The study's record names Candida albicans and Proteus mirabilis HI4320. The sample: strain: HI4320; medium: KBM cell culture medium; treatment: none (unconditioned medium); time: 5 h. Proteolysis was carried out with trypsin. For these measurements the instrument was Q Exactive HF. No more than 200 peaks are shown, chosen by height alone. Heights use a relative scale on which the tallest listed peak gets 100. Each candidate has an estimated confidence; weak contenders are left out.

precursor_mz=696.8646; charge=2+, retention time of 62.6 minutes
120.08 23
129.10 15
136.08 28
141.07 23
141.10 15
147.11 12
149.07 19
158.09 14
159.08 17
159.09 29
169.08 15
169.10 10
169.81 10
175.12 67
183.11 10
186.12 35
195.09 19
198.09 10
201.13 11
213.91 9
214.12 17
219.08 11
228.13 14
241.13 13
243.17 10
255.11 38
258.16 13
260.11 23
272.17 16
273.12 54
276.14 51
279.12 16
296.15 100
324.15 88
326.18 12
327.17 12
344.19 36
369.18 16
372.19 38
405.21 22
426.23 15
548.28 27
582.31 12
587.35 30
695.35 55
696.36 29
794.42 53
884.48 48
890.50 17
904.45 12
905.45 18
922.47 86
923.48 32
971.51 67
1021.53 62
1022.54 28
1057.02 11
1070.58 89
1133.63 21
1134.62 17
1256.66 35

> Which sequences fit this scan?
GTNVVQVFTTGNR
Posterior probability: 0.99

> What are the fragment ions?
y1 = 175.12, y5 = 548.28, y7 = 794.42, y8 = 922.47, y9 = 1021.53, b2 = 159.08, b3 = 273.12, b4 = 372.19, y1-NH3 = 158.09, y8-NH3 = 905.45, b2-H2O = 141.07, b3-H2O = 255.11, a4 = 344.19, F immonium = 120.08, y8 M+1 = 923.48, y9 M+1 = 1022.54
Probable second peptide in the scan: HWVSPAEAIVER/2 at m/z 697.36, with b2 = 324.15, y5 = 587.35, y8 = 884.48, y9 = 971.51, y10 = 1070.58, y11 = 1256.66